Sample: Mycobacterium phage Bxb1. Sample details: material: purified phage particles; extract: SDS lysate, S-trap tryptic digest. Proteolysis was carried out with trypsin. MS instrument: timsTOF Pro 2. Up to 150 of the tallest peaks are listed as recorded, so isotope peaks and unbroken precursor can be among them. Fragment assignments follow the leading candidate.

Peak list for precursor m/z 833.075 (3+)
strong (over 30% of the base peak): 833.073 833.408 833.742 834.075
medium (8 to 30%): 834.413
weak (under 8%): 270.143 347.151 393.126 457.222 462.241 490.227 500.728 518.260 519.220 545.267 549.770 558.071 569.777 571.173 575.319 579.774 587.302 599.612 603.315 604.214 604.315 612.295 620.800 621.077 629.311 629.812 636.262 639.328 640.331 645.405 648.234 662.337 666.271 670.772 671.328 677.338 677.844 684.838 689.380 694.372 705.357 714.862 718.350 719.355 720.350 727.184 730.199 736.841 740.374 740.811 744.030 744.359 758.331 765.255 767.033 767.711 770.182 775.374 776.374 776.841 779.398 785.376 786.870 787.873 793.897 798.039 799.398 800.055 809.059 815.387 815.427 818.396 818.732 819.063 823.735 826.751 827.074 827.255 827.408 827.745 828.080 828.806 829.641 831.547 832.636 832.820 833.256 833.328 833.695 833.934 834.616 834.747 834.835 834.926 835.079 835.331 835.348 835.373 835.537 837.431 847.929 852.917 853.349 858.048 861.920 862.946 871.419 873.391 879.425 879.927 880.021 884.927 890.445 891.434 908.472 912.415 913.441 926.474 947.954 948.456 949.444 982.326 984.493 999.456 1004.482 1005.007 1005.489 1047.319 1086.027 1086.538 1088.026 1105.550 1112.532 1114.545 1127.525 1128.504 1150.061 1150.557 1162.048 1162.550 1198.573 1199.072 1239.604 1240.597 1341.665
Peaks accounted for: 270.143: b3, 490.227: b5, 569.777: b11-H2O++, 575.319: a6, 603.315: b6, 612.295: y12-NH3++, 620.800: y12++, 629.311: b12++, 629.812: b12++ isotope, 662.337: y13-H2O++, 671.328: y13++, 705.357: b14-H2O++, 718.350: y6, 719.355: y6 isotope, 740.374: b7, 758.331: y7-NH3, 775.374: y7, 827.074: parent-H2O+++, 827.408: parent-H2O+++ isotope, 827.745: parent-H2O+++ 2nd isotope, 828.080: parent-H2O+++ 3rd isotope, 833.073: parent+++, 833.408: parent+++ isotope, 833.742: parent+++ 2nd isotope, 834.075: parent+++ 3rd isotope, 852.917: b17-H2O++, 861.920: b17++, 879.425: y17++, 879.927: y17++ isotope, 890.445: b18++, 908.472: b9-H2O, 912.415: y8, 926.474: b9, 947.954: y18++, 948.456: y18++ isotope, 999.456: y9, 1004.482: y19++, 1086.027: y20++, 1086.538: y20++ isotope, 1105.550: y21-H2O++, 1114.545: y21++, 1127.525: y11, 1150.061: y22++, 1162.048: b23++, 1162.550: b23++ isotope, 1198.573: y23++, 1199.072: y23++ isotope, 1239.604: b12-H2O, 1240.597: b12-H2O isotope, 1341.665: y13
ID: TPAGYLHSVTETLGASHGPSPFDR (0.99)
Modifications: none | Theoretical neutral mass: 2496.2034 Da | Explained intensity: 77% | Taxon: Mycobacterium phage | Precursor neutral mass: 2496.203 Da